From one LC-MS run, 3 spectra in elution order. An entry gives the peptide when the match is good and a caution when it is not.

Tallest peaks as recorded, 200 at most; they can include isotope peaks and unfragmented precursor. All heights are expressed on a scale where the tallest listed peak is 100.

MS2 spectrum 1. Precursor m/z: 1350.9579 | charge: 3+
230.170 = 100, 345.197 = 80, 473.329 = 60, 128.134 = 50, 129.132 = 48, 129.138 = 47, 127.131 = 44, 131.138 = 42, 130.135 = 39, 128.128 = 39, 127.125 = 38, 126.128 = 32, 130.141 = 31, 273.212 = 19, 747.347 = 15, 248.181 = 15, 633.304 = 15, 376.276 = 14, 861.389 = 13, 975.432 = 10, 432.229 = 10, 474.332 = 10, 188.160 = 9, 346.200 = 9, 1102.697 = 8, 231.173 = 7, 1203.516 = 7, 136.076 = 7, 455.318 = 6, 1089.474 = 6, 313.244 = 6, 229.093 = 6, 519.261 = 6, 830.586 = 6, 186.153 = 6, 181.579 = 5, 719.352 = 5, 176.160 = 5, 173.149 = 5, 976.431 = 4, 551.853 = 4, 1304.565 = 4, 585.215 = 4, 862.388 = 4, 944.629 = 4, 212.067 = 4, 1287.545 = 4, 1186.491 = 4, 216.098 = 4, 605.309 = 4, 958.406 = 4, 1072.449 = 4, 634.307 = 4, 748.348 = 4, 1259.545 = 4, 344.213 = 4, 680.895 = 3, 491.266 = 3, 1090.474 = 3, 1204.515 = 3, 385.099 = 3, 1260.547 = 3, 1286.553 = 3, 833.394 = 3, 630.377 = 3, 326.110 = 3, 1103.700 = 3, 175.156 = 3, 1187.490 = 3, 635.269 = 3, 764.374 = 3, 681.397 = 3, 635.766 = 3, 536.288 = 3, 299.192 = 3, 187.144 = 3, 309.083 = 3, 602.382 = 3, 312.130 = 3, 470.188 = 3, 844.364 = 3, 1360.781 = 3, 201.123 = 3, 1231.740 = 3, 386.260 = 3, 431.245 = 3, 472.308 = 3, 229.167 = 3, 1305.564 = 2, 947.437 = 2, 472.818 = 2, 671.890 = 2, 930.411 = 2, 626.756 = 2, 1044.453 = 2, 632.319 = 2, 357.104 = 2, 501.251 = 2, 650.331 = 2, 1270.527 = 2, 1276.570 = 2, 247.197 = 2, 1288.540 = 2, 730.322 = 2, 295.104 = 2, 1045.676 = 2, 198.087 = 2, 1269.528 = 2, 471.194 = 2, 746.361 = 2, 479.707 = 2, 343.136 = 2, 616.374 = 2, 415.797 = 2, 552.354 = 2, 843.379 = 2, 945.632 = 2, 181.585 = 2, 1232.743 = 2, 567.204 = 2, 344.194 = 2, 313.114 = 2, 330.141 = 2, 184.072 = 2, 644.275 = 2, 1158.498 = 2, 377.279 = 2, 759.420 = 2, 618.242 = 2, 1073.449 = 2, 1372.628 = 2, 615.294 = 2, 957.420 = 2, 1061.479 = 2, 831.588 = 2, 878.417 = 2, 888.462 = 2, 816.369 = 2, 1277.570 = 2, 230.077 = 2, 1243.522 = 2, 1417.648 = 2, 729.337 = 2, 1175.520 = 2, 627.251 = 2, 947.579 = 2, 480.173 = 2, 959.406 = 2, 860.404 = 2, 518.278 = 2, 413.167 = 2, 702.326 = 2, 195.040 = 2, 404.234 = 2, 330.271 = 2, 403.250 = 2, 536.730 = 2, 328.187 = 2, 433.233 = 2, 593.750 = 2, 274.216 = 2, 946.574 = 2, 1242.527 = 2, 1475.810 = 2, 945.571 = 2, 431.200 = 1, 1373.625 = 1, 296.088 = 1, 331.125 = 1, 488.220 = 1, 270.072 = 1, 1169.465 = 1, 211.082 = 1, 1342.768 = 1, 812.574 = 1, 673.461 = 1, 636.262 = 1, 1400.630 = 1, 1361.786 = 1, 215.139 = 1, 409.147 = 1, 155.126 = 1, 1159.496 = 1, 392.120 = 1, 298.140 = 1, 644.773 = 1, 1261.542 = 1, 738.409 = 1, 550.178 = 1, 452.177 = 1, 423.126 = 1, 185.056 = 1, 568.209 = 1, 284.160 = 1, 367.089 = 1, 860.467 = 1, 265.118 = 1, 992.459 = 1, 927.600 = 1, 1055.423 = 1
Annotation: 126.128 -> tag reporter | 127.125 -> tag reporter | 127.131 -> tag reporter | 128.128 -> tag reporter | 128.134 -> tag reporter | 129.132 -> tag reporter | 129.138 -> tag reporter | 130.135 -> tag reporter | 130.141 -> tag reporter | 131.138 -> tag reporter | 136.076 -> imm. Y | 230.170 -> tag ion | 231.173 -> tag ion 13C | 312.130 -> int(NNT-18) | 313.114 -> int(TND-18) | 328.187 -> int(IVD) | 330.141 -> int(NNT) | 331.125 -> int(TND) | 343.136 -> int(NNN) | 344.213 -> b1 | 376.276 -> y1 | 377.279 -> y1 13C | 403.250 -> a2 | 415.797 -> y3^2 | 431.245 -> b2 | 455.318 -> y2-18 | 472.818 -> y4^2 | 473.329 -> y2 | 474.332 -> y2 13C | 501.251 -> b3-17 | 518.278 -> b3 | 551.853 -> y6^2 | 552.354 -> y6^2 13C | 615.294 -> b4-17 | 616.374 -> y7^2 | 630.377 -> int(GTNK[+229.1629]) | 632.319 -> b4 | 671.890 -> y8-18^2 | 680.895 -> y8^2 | 681.397 -> y8^2 13C | 729.337 -> b5-17 | 738.409 -> y9^2 | 746.361 -> b5 | 812.574 -> y3-18 | 830.586 -> y3 | 831.588 -> y3 13C | 843.379 -> b6-17 | 860.404 -> b6 | 927.600 -> y4-17 | 944.629 -> y4 | 945.632 -> y4 13C | 957.420 -> b7-17 | 1045.676 -> y5 | 1102.697 -> y6 | 1103.700 -> y6 13C | 1231.740 -> y7 | 1232.743 -> y7 13C | 1286.553 -> b10-17 | 1287.545 -> b10-17 13C | 1288.540 -> b10-17 13C2 | 1342.768 -> y8-18 | 1360.781 -> y8 | 1361.786 -> y8 13C | 1475.810 -> y9
Candidate: [+229.1629]-NSSNNNNNNTIVDIS[+79.9663]DGDYTNDEEGTNK[+229.1629]PK[+229.1629]
Confidence: possible, 40%
Could also be: [+229.1629]-NSSNNNNNNTIVDISDGDYT[+79.9663]NDEEGTNK[+229.1629]PK[+229.1629], unlikely, 25%; [+229.1629]-NSSNNNNNNT[+79.9663]IVDISDGDYTNDEEGTNK[+229.1629]PK[+229.1629], unlikely, 15%; [+229.1629]-NSSNNNNNNTIVDISDGDY[+79.9663]TNDEEGTNK[+229.1629]PK[+229.1629], unlikely, 10%
Same sequence; the site is what is uncertain.
Observed mass: 4049.852 Da

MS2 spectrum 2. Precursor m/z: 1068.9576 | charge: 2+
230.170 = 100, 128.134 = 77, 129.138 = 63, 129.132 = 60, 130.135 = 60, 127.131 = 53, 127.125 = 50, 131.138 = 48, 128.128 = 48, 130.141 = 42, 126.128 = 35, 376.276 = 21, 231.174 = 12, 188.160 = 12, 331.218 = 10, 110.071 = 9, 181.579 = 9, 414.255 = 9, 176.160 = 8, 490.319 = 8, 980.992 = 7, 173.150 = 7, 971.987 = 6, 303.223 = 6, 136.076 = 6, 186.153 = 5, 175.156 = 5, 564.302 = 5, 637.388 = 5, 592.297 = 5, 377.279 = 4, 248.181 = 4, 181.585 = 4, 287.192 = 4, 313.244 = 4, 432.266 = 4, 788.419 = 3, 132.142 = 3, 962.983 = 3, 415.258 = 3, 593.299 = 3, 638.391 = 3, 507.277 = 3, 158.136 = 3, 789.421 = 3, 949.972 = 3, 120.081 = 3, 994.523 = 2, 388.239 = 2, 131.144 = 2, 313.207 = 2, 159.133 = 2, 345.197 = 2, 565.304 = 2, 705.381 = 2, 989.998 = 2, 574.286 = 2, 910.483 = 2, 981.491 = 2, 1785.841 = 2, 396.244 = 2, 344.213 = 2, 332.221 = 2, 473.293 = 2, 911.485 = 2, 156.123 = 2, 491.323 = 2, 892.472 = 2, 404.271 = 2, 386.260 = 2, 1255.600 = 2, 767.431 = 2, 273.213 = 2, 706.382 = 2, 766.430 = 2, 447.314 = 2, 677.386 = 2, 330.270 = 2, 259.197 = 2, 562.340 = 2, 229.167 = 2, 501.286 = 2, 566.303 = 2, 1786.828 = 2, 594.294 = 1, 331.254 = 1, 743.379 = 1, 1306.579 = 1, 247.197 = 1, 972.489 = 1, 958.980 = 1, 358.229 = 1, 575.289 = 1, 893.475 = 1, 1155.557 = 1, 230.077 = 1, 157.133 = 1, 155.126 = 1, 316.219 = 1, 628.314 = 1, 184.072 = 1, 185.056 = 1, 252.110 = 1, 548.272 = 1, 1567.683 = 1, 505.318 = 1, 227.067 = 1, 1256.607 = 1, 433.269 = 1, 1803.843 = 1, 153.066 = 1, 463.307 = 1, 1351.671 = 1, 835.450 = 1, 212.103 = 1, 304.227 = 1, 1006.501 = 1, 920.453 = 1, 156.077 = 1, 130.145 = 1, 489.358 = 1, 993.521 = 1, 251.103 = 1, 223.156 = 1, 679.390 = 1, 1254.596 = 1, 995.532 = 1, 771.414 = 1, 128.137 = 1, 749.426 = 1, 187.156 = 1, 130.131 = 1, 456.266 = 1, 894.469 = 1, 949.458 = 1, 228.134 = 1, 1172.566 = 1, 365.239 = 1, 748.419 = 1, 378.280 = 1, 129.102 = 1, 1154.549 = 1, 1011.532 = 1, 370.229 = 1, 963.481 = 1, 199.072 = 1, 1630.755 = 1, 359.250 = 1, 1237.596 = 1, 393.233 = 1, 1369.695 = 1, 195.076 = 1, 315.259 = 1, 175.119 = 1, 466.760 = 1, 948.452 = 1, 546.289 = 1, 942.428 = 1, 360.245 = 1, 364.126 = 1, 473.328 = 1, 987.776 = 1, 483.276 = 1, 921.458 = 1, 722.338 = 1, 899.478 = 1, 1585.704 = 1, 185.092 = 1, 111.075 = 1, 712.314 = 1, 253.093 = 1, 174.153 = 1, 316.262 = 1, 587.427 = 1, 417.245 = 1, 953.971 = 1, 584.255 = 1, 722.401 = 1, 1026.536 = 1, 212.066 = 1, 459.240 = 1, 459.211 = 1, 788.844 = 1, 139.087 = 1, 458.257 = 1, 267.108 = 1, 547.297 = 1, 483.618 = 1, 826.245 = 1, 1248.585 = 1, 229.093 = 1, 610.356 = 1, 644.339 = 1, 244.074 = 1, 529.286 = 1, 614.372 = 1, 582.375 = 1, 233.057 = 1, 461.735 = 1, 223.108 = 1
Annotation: 120.081 -> imm. F | 126.128 -> tag reporter | 127.125 -> tag reporter | 127.131 -> tag reporter | 128.128 -> tag reporter | 128.134 -> tag reporter | 128.137 -> tag reporter | 129.132 -> tag reporter | 129.138 -> tag reporter | 130.131 -> tag reporter | 130.135 -> tag reporter | 130.141 -> tag reporter | 130.145 -> tag reporter | 131.138 -> tag reporter | 131.144 -> tag reporter | 132.142 -> tag reporter 13C | 230.170 -> tag ion | 231.174 -> tag ion 13C | 303.223 -> a1 | 304.227 -> a1 13C | 331.218 -> b1 | 332.221 -> b1 13C | 359.250 -> y1-17 | 376.276 -> y1 | 377.279 -> y1 13C | 378.280 -> y1 13C2 | 404.271 -> a2 | 414.255 -> b2-18 | 415.258 -> b2-18 13C | 432.266 -> b2 | 433.269 -> b2 13C | 473.293 -> y2-17 | 490.319 -> y2 | 491.323 -> y2 13C | 564.302 -> a3 | 565.304 -> a3 13C | 566.303 -> a3 13C2 | 574.286 -> b3-18 | 575.289 -> b3-18 13C | 592.297 -> b3 | 593.299 -> b3 13C | 637.388 -> y3 | 638.391 -> y3 13C | 677.386 -> a4 | 705.381 -> b4 | 706.382 -> b4 13C | 748.419 -> y4-18 | 766.430 -> y4 | 788.419 -> b5-98 | 789.421 -> b5-98 13C | 835.450 -> y5-18 | 892.472 -> y6-18 | 893.475 -> y6-18 13C | 910.483 -> y6 | 911.485 -> y6 13C | 948.452 -> b6-98 | 949.458 -> b6-98 13C | 993.521 -> y7-98
Candidate: [+229.1629]-TTC[+57.0215]LT[+79.9663]C[+57.0215]T[+79.9663]GSEFNK[+229.1629]
Confidence: possible, 55%
Could also be: [+229.1629]-TTC[+57.0215]LT[+79.9663]C[+57.0215]TGS[+79.9663]EFNK[+229.1629], possible, 40%
Same sequence; the site is what is uncertain.
Observed mass: 2135.901 Da

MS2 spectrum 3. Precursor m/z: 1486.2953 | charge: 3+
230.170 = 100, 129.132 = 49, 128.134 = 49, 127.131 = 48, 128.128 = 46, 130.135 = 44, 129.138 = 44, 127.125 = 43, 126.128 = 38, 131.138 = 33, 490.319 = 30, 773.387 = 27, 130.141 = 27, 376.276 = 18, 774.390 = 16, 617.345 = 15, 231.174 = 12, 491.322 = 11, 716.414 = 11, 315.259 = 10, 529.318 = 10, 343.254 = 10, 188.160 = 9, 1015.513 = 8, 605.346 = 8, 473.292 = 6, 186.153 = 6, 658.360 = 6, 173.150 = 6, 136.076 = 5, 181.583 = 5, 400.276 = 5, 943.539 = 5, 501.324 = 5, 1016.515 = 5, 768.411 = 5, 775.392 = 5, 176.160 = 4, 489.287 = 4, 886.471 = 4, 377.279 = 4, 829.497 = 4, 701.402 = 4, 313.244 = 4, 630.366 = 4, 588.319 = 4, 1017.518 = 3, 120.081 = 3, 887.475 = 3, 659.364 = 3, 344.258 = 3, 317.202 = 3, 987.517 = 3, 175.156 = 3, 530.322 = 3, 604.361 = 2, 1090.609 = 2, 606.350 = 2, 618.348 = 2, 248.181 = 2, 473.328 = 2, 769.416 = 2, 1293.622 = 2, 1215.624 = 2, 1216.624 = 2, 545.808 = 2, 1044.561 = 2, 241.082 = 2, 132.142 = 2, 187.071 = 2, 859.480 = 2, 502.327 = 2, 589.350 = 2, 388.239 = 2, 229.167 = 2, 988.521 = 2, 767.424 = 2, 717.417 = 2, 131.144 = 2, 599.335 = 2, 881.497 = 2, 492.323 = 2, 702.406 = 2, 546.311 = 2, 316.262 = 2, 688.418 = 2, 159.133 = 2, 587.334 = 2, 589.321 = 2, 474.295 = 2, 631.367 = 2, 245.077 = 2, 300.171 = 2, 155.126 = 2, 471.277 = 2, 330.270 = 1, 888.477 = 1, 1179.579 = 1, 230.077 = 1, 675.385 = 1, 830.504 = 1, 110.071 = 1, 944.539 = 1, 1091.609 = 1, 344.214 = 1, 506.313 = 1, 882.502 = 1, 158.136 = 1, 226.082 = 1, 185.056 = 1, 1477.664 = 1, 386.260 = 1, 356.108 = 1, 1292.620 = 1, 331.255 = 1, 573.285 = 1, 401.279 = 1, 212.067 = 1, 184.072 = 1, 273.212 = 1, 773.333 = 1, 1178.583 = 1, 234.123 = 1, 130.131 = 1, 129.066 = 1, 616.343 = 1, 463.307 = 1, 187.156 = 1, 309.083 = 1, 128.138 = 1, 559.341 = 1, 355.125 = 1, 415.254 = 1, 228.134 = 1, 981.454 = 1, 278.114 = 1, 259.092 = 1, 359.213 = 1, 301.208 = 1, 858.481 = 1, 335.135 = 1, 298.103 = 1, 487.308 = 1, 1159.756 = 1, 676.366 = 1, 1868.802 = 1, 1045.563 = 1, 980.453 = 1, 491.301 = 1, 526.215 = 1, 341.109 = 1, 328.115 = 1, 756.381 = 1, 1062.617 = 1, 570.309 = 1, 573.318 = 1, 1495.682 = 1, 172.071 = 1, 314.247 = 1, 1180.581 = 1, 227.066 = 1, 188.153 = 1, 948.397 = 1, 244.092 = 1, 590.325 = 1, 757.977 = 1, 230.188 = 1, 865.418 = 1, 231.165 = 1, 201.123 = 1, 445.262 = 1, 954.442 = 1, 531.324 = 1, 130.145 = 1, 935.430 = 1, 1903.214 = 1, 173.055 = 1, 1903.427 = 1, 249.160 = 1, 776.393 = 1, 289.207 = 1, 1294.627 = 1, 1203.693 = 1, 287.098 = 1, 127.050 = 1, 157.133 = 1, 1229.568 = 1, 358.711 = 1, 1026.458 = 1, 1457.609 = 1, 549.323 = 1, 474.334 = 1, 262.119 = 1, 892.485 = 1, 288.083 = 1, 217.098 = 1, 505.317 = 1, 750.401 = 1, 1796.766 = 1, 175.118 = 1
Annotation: 126.128 -> tag reporter | 127.125 -> tag reporter | 127.131 -> tag reporter | 128.128 -> tag reporter | 128.134 -> tag reporter | 128.138 -> tag reporter | 129.132 -> tag reporter | 129.138 -> tag reporter | 130.131 -> tag reporter | 130.135 -> tag reporter | 130.141 -> tag reporter | 130.145 -> tag reporter | 131.138 -> tag reporter | 131.144 -> tag reporter | 132.142 -> tag reporter 13C | 136.076 -> imm. Y | 230.170 -> tag ion | 231.174 -> tag ion 13C | 287.098 -> int(DGN) | 315.259 -> a1 | 316.262 -> a1 13C | 343.254 -> b1 | 344.258 -> b1 13C | 376.276 -> y1 | 377.279 -> y1 13C | 400.276 -> b2 | 401.279 -> b2 13C | 473.292 -> y2-17 | 474.295 -> y2-17 13C | 490.319 -> y2 | 491.322 -> y2 13C | 492.323 -> y2 13C2 | 501.324 -> a3 | 502.327 -> a3 13C | 529.318 -> b3 | 530.322 -> b3 13C | 531.324 -> b3 13C2 | 587.334 -> y3-17 | 588.319 -> int(DK[+229.1629]D) | 589.321 -> int(DK[+229.1629]D) 13C | 590.325 -> int(DK[+229.1629]D) 13C2 | 604.361 -> y3 | 630.366 -> a4 | 631.367 -> a4 13C | 658.360 -> b4 | 659.364 -> b4 13C | 750.401 -> y4-17 | 767.424 -> y4 | 773.387 -> b5 | 774.390 -> b5 13C | 775.392 -> b5 13C2 | 776.393 -> b5 13C3 | 858.481 -> a6 | 886.471 -> b6 | 887.475 -> b6 13C | 888.477 -> b6 13C2 | 987.517 -> a7 | 988.521 -> a7 13C | 1015.513 -> b7 | 1016.515 -> b7 13C | 1017.518 -> b7 13C2 | 1178.583 -> b8 | 1179.579 -> b8 13C | 1180.581 -> b8 13C2 | 1292.620 -> b9 | 1477.664 -> b11-17 | 1868.802 -> b14-18
Candidate: [+229.1629]-LGEEDLEYNSDNYDK[+229.1629]DDY[+79.9663]SDEDGNY[+79.9663]LYNNK[+229.1629]
Confidence: unlikely, 15%
Could also be: [+229.1629]-LGEEDLEYNS[+79.9663]DNYDK[+229.1629]DDYS[+79.9663]DEDGNYLYNNK[+229.1629], unlikely, 10%; [+229.1629]-LGEEDLEYNSDNYDK[+229.1629]DDYS[+79.9663]DEDGNY[+79.9663]LYNNK[+229.1629], unlikely, 10%; [+229.1629]-LGEEDLEYNSDNY[+79.9663]DK[+229.1629]DDYSDEDGNY[+79.9663]LYNNK[+229.1629], unlikely, 10%; anything else, possible, 55%
Same sequence; the site is what is uncertain.
Observed mass: 4455.864 Da

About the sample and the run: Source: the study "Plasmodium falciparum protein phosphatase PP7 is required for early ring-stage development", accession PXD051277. organism=Plasmodium falciparum 3D7. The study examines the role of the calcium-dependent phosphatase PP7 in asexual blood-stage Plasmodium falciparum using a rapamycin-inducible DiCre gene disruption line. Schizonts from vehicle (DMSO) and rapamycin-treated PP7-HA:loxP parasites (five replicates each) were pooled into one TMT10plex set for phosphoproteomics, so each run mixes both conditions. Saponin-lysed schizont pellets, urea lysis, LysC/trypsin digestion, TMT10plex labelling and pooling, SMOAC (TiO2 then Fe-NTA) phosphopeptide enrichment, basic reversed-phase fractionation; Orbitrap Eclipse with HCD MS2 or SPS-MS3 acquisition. Conditions of this sample: strain: 3D7 DiCre PP7-HA:loxP; material: schizonts (saponin-lysed parasite pellet); medium: RPMI 1640 with Albumax II in human erythrocytes; extract: SMOAC phosphopeptide enrichment, basic reversed-phase fractionation; tmt channels: vehicle (DMSO) vs rapamycin-induced PP7 disruption, 5 each; fraction: fraction 4. Proteolysis was carried out with trypsin. Fragmentation by HCD; spectra measured on Orbitrap Eclipse.